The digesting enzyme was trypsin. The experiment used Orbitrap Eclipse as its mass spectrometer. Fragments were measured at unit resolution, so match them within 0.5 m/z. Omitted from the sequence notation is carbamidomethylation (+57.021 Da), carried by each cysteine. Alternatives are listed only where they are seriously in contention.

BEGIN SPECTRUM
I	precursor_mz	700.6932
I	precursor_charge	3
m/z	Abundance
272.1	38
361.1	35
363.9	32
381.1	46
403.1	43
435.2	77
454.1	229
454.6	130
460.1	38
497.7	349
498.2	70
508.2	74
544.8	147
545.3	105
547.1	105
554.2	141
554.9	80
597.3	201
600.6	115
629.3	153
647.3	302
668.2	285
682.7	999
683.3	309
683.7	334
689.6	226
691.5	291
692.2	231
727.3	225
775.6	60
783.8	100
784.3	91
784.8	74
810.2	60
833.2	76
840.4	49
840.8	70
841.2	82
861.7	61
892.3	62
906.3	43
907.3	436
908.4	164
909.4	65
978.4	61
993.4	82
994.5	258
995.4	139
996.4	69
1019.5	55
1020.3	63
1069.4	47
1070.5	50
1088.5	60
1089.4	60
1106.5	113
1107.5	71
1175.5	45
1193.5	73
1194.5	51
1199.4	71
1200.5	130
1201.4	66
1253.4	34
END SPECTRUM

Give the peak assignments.
272.1 y2 | 435.2 y3 | 810.2 y6 | 907.3 y7 | 454.1 y7^2 | 994.5 y8 | 727.3 y13^2 | 783.8 y14^2 | 840.4 y15^2 | 647.3 b6 | 892.3 b9 | 993.4 b10 | 1106.5 b11 | 1193.5 b12 | 597.3 b12^2 | 403.1 b4-H2O | 629.3 b6-H2O | 1088.5 b11-H2O | 544.8 b11-H2O^2 | 497.7 b10^2 or y8^2 | 554.2 y9^2 or b11^2 | 908.4 y7 M+1 | 995.4 y8 M+1 | 1194.5 b12 M+1

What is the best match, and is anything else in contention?
FSSVIITSGTISPLDM[Oxidation]YPR (confidence 98%)

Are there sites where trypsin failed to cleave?
Count: 0.

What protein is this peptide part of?
General transcription and DNA repair factor IIH helicase subunit XPD/RAD3 (RAD3, P06839), residues 453 to 471.

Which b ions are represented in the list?
b6, b9, b10, b11 and b12.